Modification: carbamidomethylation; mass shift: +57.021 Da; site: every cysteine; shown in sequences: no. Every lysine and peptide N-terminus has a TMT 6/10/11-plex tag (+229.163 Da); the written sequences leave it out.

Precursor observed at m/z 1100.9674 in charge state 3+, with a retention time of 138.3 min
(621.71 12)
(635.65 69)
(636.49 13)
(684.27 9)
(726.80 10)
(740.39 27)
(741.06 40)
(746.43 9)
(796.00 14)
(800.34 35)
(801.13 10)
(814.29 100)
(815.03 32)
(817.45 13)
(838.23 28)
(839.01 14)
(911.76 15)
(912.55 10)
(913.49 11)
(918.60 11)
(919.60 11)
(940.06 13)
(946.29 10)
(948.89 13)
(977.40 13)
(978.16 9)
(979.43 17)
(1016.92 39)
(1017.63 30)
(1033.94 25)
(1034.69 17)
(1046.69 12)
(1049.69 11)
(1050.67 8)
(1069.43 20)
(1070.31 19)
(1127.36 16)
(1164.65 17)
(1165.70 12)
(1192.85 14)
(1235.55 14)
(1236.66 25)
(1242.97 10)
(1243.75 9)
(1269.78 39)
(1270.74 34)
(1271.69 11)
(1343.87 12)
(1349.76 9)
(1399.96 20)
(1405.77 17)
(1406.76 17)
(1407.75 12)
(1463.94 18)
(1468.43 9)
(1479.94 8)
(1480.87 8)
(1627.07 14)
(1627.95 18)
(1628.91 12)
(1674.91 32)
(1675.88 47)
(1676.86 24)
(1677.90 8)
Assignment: KLPVSSAQPLFPTAGLADMTAELQK (99%)
Chemical formula: C141[13C]12H253N32[15N]3O42S; Calculated monoisotopic mass: 3299.8772 Da; Intensity explained: 50%; Bonds covered: 11 of 24; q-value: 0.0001; Protein match: Signal-transducing adaptor protein 2 (STAP2, Q9UGK3); Location: 369-393; Species: Homo sapiens; Measured neutral mass: 3299.880 Da; Residues the ladder does not order: K1-Q8, P9-L10, P12-A14, E22-K25
Assignments: 635.65 [b8++], 740.39 [b10++], 746.43 [y4+], 814.29 [b11++], 817.45 [y5+], 838.23 [y14++], 911.76 [y15++], 918.60 [y6+], 948.89 [b14++], 977.40 [b15++], 1016.92 [y17++], 1033.94 [b16++], 1049.69 [y7+], 1050.67 [y7+ isotope], 1069.43 [b17++], 1164.65 [y8+], 1165.70 [y8+ isotope], 1235.55 [y9+], 1242.97 [b20++], 1269.78 [b8+], 1270.74 [b8+ isotope], 1405.77 [y11+], 1406.76 [y11+ isotope], 1479.94 [b10+], 1480.87 [b10+ isotope], 1627.07 [b11+], 1674.91 [y14+]

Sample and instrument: Sample organism: Homo sapiens. Sample details: fraction: 5. Proteolysis was carried out with trypsin. MS instrument: Orbitrap Fusion Lumos | fragmentation: CID. Fragment m/z values are accurate only to about 0.5.